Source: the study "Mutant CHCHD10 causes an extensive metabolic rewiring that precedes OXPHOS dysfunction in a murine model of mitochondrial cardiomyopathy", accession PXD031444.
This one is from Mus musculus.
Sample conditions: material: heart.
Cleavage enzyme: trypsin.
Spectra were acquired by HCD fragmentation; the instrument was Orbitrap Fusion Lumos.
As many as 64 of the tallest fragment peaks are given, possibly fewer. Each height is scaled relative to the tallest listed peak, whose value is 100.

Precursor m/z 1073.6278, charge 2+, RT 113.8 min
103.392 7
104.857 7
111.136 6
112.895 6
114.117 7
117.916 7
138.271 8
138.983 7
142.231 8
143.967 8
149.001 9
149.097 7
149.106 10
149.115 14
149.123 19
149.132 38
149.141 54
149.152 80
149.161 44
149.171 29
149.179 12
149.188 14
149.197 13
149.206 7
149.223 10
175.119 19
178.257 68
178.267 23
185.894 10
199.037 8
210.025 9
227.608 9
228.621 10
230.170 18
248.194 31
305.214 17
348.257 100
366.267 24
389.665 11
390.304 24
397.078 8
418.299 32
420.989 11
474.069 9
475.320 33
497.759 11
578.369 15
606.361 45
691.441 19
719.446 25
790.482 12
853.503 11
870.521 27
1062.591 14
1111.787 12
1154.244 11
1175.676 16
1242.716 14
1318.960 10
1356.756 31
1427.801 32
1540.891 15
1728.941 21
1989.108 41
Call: [+304.2071]-LGMIAGGTGITPMLQLIR
Posterior probability: 99%
Close rivals: n/a
Modified residues: a TMTpro tag on the N-terminus; Molecular formula: C89[13C]7H169N23[15N]2O25S2; Calculated mass: 2145.2338 Da; Precursor mass error: +3.4 ppm; Matched intensity: 31%; Precursor neutral mass: 2145.241 Da; Order taken from the database: T8-G9, P12-I17
Peaks accounted for:
175.119	y1
305.214	intact tag
390.304	a1
418.299	b1
475.320	b2
578.369	a3
606.361	b3
719.446	b4
790.482	b5
853.503	y7-NH3
870.521	y7
1062.591	b9
1175.676	b10
1242.716	y11
1356.756	y13
1427.801	y14
1540.891	y15
1728.941	y17